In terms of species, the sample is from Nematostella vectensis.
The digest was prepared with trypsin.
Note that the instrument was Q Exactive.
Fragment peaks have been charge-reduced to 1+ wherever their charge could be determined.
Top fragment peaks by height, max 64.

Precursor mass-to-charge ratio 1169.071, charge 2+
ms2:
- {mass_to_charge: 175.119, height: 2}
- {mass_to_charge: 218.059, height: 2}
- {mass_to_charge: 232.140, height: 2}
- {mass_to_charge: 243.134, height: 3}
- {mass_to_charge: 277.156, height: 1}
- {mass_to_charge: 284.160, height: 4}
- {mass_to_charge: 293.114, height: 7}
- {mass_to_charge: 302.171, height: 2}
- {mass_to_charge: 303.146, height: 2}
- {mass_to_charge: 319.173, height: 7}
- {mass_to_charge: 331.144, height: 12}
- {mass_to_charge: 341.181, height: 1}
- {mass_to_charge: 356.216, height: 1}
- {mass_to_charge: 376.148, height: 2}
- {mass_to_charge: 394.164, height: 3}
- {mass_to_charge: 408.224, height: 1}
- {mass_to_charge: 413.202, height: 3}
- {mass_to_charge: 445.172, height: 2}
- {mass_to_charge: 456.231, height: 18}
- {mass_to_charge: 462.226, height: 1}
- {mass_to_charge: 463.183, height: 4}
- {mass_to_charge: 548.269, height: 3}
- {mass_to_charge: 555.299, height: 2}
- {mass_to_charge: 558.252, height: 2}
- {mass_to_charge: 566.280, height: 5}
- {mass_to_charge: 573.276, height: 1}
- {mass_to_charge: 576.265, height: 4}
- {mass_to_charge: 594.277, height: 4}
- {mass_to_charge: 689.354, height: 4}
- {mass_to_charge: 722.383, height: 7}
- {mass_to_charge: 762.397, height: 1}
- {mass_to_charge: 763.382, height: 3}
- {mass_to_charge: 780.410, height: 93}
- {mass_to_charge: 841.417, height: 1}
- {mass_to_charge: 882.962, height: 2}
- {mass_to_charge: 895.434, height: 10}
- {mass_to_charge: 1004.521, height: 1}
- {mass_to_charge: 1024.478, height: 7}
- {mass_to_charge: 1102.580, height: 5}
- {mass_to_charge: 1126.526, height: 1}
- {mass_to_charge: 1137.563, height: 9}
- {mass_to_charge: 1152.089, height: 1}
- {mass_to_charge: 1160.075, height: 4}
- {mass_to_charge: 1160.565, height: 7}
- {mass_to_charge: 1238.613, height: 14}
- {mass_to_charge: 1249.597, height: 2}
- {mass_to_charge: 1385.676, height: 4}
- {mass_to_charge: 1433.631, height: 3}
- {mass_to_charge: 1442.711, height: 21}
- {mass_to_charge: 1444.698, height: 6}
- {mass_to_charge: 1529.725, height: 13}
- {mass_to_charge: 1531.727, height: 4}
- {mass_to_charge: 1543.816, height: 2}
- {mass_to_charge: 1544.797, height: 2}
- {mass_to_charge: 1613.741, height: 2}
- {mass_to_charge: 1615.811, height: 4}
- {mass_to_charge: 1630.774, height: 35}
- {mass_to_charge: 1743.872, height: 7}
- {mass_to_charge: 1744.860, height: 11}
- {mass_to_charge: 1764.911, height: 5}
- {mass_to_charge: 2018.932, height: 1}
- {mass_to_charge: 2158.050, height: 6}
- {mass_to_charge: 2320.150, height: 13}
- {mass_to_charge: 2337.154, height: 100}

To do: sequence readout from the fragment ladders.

A precursor at m/z 1169.071 with charge 2+ means a neutral mass of 2336.127 Da.

From a start of water plus a proton (19.018), the y ions read from the C-terminal end:
y1 175.119: +156.101 = R
y2 232.140: +57.021 = G
y3 319.173: +87.033 = S
y4 456.231: +137.058 = H
y5 555.299: +99.068 = V
y7 780.410: +225.111 = a gap that may be P + Q (this step gives no order)
y9 1024.478: +244.068 = a gap that may be D + E (this step gives no order)
y10 1137.563: +113.085 = L/I
y11 1238.613: +101.050 = T
y12 1385.676: +147.063 = F
y14 1529.725: +144.049 = a gap that may be G + S (this step gives no order)
y15 1630.774: +101.049 = T
y16 1743.872: +113.098 = L/I
Whole peptide (MH+) minus the last y ion: 593.26 = an unassigned stretch

b ions read from the N-terminal end; the starting point is a proton (1.007):
b2 293.114: +292.107 = a gap that may be E + Y (this step gives no order)
b3 394.164: +101.050 = T
b5 594.277: +200.113 = a gap that may be L/I + S, or T + V (this step gives no order)
b(n) 895.434: +301.157 = an unassigned stretch
b(n) 1442.711: +547.277 = an unassigned stretch

b 895.434 plus y 1529.725 differs from the neutral mass plus two protons by 87.02 = S
b 895.434 plus y 1385.676 differs from the neutral mass plus two protons by 57.03 = G
b 1442.711 plus y 1024.478 differs from the neutral mass plus two protons by 129.05 = E
b 1442.711 plus y 780.410 differs from the neutral mass plus two protons by 115.02 = D

Combined: <gap 292.107>T<gap 200.113>LTSGFTLED<gap 225.111>VHSGR. These steps give only the mass of each gap. L is written for L/I.

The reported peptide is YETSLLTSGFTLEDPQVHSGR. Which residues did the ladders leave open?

Gap 292.107 -> YE (292.106)
Gap 200.113 -> SL (200.116)
Gap 225.111 -> PQ (225.111)
Peptide mass: 2336.128 Da (calculated).

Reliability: 0.99
Explained peaks: 175.119 (y1) | 232.140 (y2) | 319.173 (y3) | 456.231 (y4) | 555.299 (y5) | 780.410 (y7) | 1024.478 (y9) | 1137.563 (y10) | 1238.613 (y11) | 1385.676 (y12) | 1529.725 (y14) | 1630.774 (y15) | 1743.872 (y16) | 293.114 (b2) | 394.164 (b3) | 594.277 (b5) | 895.434 (b8) | 1442.711 (b13) | 762.397 (y7-H2O) | 763.382 (y7-NH3) | 1613.741 (y15-NH3) | 376.148 (b3-H2O) | 463.183 (b4-H2O) | 576.265 (b5-H2O) | 689.354 (b6-H2O) | 566.280 (a5) | 1160.075 (precursor-H2O^2) | 1160.565 (precursor-NH3^2) | 243.134 (int(LE)) | 284.160 (int(TSL-H2O)) | 302.171 (int(TSL))